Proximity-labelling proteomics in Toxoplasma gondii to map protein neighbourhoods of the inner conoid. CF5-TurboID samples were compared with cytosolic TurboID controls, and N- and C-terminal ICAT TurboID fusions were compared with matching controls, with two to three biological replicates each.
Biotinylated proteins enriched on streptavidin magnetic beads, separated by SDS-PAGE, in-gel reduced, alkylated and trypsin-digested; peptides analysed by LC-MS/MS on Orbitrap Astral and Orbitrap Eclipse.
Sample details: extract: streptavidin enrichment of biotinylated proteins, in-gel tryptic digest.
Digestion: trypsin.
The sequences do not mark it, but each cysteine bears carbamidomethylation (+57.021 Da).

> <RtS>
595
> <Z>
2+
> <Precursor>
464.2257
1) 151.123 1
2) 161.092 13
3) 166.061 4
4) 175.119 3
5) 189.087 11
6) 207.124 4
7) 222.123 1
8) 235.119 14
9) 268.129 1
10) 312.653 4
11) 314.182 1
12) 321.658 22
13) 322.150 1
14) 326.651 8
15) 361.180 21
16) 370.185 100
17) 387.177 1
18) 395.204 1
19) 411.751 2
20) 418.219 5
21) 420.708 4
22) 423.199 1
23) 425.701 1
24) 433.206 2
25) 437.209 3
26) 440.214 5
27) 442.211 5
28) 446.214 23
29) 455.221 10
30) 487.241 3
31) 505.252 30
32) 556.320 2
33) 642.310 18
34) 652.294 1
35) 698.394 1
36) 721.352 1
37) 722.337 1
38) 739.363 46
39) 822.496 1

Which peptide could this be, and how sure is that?
1. STPHSGWR, probability 99%

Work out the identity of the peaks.
161.092 → a2
175.119 → y1
189.087 → b2
207.124 → PH-CO internal
235.119 → PH internal
268.129 → b3-H2O
312.653 → y5-H2O^2+
321.658 → y5^2+
322.150 → PHS internal
361.180 → y6-H2O^2+
370.185 → y6^2+
395.204 → a4
418.219 → y3
420.708 → y7^2+
423.199 → b4
455.221 → precursor-H2O^2+
487.241 → y4-H2O
505.252 → y4
642.310 → y5
721.352 → y6-H2O
722.337 → y6-NH3
739.363 → y6

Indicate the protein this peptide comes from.
AP2 domain transcription factor AP2XI-2 (AP2XI2, A0A125YJB8), residues 1653 to 1660.

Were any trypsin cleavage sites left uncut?
There are none.